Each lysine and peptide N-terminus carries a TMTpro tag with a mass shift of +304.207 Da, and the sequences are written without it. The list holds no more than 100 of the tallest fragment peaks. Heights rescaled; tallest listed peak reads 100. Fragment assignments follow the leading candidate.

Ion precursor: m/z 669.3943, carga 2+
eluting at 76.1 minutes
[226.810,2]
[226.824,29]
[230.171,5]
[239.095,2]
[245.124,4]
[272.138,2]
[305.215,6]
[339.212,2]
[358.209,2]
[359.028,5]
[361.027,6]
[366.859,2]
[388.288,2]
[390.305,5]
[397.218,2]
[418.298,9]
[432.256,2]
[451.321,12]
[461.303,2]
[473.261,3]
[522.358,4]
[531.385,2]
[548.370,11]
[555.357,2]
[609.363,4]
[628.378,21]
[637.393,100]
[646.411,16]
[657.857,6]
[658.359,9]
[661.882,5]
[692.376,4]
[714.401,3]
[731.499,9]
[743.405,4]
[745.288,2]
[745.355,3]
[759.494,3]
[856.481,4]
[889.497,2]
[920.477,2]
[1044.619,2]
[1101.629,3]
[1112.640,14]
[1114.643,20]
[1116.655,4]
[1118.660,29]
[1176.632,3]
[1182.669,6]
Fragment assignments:
prec-CH4SO(2+): 637.393
y6-CH4SO: 628.378
b3: 646.411
b1: 418.298
a4: 731.499
whole tag: 305.215
a1: 390.305
y6: 692.376
y2-NH3: 245.124
y7-CH4SO: 743.405
b4: 759.494
b2: 531.385
y4: 432.256
y3-NH3: 358.209
Best candidate: ILDIM[+15.9949]GLSR (prob. 0.90)
Calculated monoisotopic mass: 1336.7709 Da
Error: +2.3 ppm
Bond coverage: 5 of 8
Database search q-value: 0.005
Observed mass: 1336.774 Da

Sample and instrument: The proteins had been digested by trypsin. The data come from Orbitrap Fusion Lumos.